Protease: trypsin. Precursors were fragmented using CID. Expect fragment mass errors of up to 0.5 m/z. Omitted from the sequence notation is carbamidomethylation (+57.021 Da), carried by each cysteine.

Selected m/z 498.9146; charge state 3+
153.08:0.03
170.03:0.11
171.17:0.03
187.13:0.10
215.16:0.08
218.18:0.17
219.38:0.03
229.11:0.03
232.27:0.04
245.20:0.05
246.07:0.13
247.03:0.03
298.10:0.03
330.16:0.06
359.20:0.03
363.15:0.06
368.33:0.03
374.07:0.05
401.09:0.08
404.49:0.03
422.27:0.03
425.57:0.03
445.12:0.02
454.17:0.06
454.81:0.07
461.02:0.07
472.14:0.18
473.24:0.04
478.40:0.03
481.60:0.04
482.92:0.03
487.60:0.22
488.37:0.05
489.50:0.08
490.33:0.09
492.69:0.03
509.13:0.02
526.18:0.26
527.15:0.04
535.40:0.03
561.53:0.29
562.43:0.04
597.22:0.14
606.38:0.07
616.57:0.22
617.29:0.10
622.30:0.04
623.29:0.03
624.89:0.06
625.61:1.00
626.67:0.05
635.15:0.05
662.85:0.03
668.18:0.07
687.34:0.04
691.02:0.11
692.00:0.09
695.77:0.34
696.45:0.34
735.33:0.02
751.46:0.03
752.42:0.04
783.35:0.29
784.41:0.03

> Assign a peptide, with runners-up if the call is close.
- NMQDVVEDYK[Label:13C(6)]NK[Label:13C(6)] | almost certain, 99%

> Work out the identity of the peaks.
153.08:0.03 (y1)
170.03:0.11 (n/a)
171.17:0.03 (n/a)
187.13:0.10 (n/a)
215.16:0.08 (n/a)
218.18:0.17 (a2)
219.38:0.03 (n/a)
229.11:0.03 (n/a)
232.27:0.04 (n/a)
245.20:0.05 (n/a)
246.07:0.13 (b2)
247.03:0.03 (n/a)
298.10:0.03 (n/a)
330.16:0.06 (n/a)
359.20:0.03 (n/a)
363.15:0.06 (n/a)
368.33:0.03 (n/a)
374.07:0.05 (b3)
401.09:0.08 (y3)
404.49:0.03 (n/a)
422.27:0.03 (n/a)
425.57:0.03 (n/a)
445.12:0.02 (n/a)
454.17:0.06 (n/a)
454.81:0.07 (n/a)
461.02:0.07 (n/a)
472.14:0.18 (b4-17)
473.24:0.04 (b4-17 iso1)
478.40:0.03 (n/a)
481.60:0.04 (n/a)
482.92:0.03 (n/a)
487.60:0.22 (n/a)
488.37:0.05 (n/a)
489.50:0.08 (n/a)
490.33:0.09 (n/a)
492.69:0.03 (n/a)
509.13:0.02 (n/a)
526.18:0.26 (n/a)
527.15:0.04 (n/a)
535.40:0.03 (n/a)
561.53:0.29 (y9^2)
562.43:0.04 (n/a)
597.22:0.14 (n/a)
606.38:0.07 (n/a)
616.57:0.22 (n/a)
617.29:0.10 (n/a)
622.30:0.04 (n/a)
623.29:0.03 (n/a)
624.89:0.06 (n/a)
625.61:1.00 (y10^2)
626.67:0.05 (n/a)
635.15:0.05 (n/a)
662.85:0.03 (n/a)
668.18:0.07 (n/a)
687.34:0.04 (b6)
691.02:0.11 (y11^2)
692.00:0.09 (n/a)
695.77:0.34 (n/a)
696.45:0.34 (n/a)
735.33:0.02 (n/a)
751.46:0.03 (n/a)
752.42:0.04 (n/a)
783.35:0.29 (n/a)
784.41:0.03 (n/a)

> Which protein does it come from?
Keratin, type II cytoskeletal 1b (Krt77, Q6IFZ6), residues 245 to 256.